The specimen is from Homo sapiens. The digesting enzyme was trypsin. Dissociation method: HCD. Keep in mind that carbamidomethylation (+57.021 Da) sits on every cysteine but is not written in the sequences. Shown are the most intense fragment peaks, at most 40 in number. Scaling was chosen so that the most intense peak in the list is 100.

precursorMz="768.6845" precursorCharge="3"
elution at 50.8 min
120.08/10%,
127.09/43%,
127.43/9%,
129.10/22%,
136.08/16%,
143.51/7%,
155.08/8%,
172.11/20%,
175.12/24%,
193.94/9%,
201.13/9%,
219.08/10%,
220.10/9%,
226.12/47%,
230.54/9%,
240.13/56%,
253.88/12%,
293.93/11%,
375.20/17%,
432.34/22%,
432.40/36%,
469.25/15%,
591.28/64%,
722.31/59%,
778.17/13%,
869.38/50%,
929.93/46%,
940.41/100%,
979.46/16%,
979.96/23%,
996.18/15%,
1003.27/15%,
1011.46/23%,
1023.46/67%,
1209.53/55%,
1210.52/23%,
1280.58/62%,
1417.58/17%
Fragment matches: F immonium (120.08), a2+ (127.09), Y immonium (136.08), b2+ (155.08), y1+ (175.12), internal-M(+15.99)A (219.08), internal-PQ (226.12), y3+ (375.20), y5+ (591.28), y6+ (722.31), y7+ (869.38), y16++ (929.93), y8+ (940.41), y17-CH4SO++ (979.46), y17-CH4SO++ 13C (979.96), y17++ (1011.46), y9-CH4SO+ (1023.46), y10-CH4SO+ (1209.53), y11-CH4SO+ (1280.58)
Match: GPQYGTVEKAWM(+15.99)AFMSEAER (90%)
PTMs: oxidation on M12
Chemical formula: C101H150N26O32S2
Calculated mass: 2303.0351 Da
Error: -1.5 ppm
Intensity explained: 69%
From protein: Protein kinase C and casein kinase substrate in neurons protein 2 (PACSIN2, Q9UNF0)
Species: Homo sapiens
Observed mass: 2303.032 Da